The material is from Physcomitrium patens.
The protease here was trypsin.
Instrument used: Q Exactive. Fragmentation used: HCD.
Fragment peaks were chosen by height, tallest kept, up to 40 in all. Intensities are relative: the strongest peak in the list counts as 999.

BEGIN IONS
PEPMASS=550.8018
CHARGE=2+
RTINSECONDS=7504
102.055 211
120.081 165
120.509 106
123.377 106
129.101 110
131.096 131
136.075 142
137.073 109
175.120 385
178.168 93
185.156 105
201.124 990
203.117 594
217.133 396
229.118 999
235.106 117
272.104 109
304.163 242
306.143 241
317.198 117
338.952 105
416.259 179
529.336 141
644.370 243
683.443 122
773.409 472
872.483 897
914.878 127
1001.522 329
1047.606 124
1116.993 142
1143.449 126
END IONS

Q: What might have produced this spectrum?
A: {"VEVEDILQR": 0.99}

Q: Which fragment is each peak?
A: y1 (175.12); y3 (416.26); y4 (529.34); y5 (644.37); y6 (773.41); y7 (872.48); y8 (1001.52); b2 (229.12); a2 (201.12); Imm-E (102.06)

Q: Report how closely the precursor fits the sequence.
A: The theoretical m/z is 550.8009, which gives an error of +1.6 ppm.

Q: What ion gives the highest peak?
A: m/z 229.118: b2, the first 2 residues (VE), charge 1+.